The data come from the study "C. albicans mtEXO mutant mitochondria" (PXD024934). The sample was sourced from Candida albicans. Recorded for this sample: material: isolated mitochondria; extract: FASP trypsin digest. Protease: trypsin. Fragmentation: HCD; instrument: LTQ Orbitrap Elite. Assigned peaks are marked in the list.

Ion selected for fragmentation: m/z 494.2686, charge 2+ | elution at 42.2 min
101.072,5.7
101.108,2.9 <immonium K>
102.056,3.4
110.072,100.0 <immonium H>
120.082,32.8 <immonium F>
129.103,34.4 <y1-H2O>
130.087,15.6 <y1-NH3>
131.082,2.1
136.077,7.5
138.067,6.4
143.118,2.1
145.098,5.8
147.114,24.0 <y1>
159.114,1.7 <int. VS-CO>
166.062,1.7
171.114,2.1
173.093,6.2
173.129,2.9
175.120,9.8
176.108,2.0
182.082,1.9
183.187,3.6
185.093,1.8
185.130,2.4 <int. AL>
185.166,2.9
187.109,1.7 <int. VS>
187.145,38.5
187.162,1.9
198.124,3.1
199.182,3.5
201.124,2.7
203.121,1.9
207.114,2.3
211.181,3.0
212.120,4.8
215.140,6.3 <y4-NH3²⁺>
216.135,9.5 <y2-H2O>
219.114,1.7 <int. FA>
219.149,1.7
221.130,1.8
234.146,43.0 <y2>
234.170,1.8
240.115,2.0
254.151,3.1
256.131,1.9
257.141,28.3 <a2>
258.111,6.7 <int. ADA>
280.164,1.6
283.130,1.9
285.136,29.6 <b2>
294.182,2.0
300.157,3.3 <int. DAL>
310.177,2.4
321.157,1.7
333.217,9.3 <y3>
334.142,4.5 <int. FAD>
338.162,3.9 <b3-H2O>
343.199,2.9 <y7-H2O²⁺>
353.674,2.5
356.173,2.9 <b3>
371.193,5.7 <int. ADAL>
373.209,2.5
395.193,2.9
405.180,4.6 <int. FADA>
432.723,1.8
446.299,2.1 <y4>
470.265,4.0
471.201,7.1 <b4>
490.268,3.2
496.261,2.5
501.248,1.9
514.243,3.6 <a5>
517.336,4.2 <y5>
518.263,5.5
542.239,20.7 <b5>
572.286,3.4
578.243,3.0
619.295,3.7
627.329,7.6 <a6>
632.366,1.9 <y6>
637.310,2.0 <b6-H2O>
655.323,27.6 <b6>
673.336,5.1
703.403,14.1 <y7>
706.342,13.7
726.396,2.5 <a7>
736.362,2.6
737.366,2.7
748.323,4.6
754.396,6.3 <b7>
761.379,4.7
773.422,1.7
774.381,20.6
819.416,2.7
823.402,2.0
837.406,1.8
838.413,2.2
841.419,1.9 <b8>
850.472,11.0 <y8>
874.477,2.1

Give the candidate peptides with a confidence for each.
HFADALVSK (prob. 0.99)